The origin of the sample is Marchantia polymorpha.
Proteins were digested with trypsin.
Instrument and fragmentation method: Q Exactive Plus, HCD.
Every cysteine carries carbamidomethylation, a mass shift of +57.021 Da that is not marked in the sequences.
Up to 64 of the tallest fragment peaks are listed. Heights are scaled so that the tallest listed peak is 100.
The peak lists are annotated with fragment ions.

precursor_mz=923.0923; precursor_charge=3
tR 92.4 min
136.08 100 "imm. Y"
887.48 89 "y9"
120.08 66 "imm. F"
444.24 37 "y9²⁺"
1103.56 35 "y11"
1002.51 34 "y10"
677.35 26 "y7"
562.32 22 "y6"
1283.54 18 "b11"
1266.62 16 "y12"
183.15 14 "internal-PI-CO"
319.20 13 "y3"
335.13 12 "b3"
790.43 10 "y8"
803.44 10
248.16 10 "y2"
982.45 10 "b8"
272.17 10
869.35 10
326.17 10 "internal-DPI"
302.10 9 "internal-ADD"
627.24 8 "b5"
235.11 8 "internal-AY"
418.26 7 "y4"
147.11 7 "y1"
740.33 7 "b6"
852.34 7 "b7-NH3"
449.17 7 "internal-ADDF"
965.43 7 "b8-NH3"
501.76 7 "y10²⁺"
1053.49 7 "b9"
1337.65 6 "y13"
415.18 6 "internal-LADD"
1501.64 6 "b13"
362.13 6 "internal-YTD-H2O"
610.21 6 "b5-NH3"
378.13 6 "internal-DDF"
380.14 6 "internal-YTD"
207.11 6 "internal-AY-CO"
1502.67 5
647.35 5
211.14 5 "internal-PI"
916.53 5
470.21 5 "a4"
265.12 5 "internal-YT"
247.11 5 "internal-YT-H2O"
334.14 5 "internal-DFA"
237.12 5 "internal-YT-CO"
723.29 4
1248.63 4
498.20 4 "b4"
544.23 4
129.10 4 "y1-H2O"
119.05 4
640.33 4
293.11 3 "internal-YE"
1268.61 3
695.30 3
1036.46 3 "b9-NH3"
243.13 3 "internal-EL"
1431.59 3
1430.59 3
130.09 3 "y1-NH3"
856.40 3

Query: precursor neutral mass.
Neutral mass = 3 × (m/z − 1.00728) = 2766.255 Da.

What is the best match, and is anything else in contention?
YGNYELELADDFAYTDPIDGSVATK
Match confidence: very strong, 99%

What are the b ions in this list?
b3, b4, b5, b6, b8, b9, b11 and b13.

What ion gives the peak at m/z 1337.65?
The m/z 1337.65 peak is y13, meaning the last 13 residues (AYTDPIDGSVATK), charge 1+.

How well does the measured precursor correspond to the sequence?
The computed m/z is 923.0922; the error is therefore +0.1 ppm.